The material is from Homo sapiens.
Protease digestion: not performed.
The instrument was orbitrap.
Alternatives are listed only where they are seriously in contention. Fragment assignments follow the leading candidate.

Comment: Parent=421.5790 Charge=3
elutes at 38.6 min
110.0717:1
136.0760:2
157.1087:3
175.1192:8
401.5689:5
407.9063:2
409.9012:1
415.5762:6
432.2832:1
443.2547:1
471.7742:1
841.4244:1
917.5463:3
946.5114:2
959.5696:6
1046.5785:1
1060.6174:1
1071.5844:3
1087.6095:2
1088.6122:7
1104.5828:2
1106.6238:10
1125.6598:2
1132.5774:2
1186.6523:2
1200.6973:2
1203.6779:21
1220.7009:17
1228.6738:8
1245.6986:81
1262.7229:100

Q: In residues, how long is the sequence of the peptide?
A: 9 residues in total.

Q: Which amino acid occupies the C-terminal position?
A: Arginine (R)

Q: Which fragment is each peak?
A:
  175.1192 y1 +R
  1106.6238 y8
  157.1087 b2^2+ +RR
  959.5696 b7
  1088.6122 b8 +E
  443.2547 b3-17
  471.7742 b7-17^2+
  1071.5844 b8-17
  432.2832 a3
  1060.6174 a8
  415.5762 parent-18^3+
  1262.7229 parent

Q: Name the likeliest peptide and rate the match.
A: {"RRFPFVRER": 0.99}

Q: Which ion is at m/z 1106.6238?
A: m/z 1106.6238 corresponds to y8, i.e. the last 8 residues (RFPFVRER), charge 1+.